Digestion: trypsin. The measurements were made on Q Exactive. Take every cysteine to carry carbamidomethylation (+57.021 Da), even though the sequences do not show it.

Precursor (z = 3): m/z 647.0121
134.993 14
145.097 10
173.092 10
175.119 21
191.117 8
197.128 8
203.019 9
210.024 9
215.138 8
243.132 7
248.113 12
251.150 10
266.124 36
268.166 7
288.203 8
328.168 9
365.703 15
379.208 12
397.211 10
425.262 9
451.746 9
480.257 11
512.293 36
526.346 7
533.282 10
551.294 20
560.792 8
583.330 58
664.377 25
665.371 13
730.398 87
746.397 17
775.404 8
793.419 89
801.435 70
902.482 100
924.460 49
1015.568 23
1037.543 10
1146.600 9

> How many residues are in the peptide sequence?
It contains 18 residues.

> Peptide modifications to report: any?
No.

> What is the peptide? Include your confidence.
* GAHLTALEMLTAFASHIR 99%

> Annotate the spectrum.
175.12 = y1, 288.20 = y2, 425.26 = y3, 512.29 = y4, 583.33 = y5, 730.40 = y6, 365.70 = y6^2+, 801.44 = y7, 902.48 = y8, 451.75 = y8^2+, 1015.57 = y9, 1146.60 = y10, 266.12 = b3, 379.21 = b4, 480.26 = b5, 551.29 = b6, 664.38 = b7, 793.42 = b8, 397.21 = b8^2+, 924.46 = b9, 1037.54 = b10, 248.11 = b3-18, 533.28 = b6-18, 775.40 = b8-18, 560.79 = b11-18^2+, 145.10 = internal TA-28, 173.09 = internal TA, 197.13 = internal LT-18, 215.14 = internal LT, 243.13 = internal LE, 251.15 = internal HL

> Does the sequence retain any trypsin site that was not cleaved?
None were missed.

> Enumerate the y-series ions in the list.
y1, y2, y3, y4, y5, y6, y7, y8, y9 and y10.

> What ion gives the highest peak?
For m/z 902.482, the assignment is y8: the last 8 residues (TAFASHIR), charge 1+.

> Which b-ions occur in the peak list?
b3, b4, b5, b6, b7, b8, b9 and b10.